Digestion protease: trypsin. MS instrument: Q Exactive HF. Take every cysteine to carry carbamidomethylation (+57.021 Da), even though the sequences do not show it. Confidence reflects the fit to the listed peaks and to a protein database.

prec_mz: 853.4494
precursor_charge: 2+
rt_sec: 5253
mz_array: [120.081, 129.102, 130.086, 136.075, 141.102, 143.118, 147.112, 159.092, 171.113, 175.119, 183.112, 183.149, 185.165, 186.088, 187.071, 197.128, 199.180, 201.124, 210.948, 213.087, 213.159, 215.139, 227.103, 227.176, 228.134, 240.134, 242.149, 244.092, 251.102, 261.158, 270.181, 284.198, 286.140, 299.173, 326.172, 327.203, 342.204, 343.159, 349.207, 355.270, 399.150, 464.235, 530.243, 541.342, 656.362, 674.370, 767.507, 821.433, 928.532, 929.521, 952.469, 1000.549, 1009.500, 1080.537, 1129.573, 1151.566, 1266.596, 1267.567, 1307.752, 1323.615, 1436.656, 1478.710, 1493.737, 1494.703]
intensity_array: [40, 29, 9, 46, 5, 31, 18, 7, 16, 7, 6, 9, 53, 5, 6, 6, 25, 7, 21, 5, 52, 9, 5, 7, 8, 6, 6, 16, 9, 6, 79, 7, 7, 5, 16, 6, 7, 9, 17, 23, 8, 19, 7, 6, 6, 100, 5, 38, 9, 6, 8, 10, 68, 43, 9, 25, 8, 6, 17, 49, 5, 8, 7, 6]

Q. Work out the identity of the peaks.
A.
m/z 147.112: y1 +K
m/z 349.207: y3 +TT
m/z 464.235: y4 +D
m/z 674.370: y6 +PI
m/z 821.433: y7 +F
m/z 952.469: y8 +M
m/z 1009.500: y9 +G
m/z 1080.537: y10 +A
m/z 1151.566: y11 +A
m/z 1266.596: y12 +D
m/z 1323.615: y13 +G
m/z 1493.737: y15 +GI
m/z 213.159: b2 +VL
m/z 270.181: b3 +G
m/z 1129.573: b12
m/z 129.102: y1-18
m/z 130.086: y1-17
m/z 656.362: y6-18
m/z 185.165: a2
m/z 143.118: int LG-28
m/z 171.113: int LG
m/z 187.071: int DA
m/z 228.134: int GIG
m/z 244.092: int GDA
m/z 284.198: int LGI
m/z 286.140: int IGD
m/z 326.172: int PID
m/z 343.159: int GIGD
m/z 120.081: immonium F

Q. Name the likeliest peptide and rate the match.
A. VLGIGDAAGMFPIDTTK, probability 0.99

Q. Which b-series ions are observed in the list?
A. b2, b3 and b12.

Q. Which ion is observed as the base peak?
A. m/z 674.370 is identified as y6, representing the last 6 residues (PIDTTK), charge 1+.

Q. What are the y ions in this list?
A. y1, y3, y4, y6, y7, y8, y9, y10, y11, y12, y13 and y15.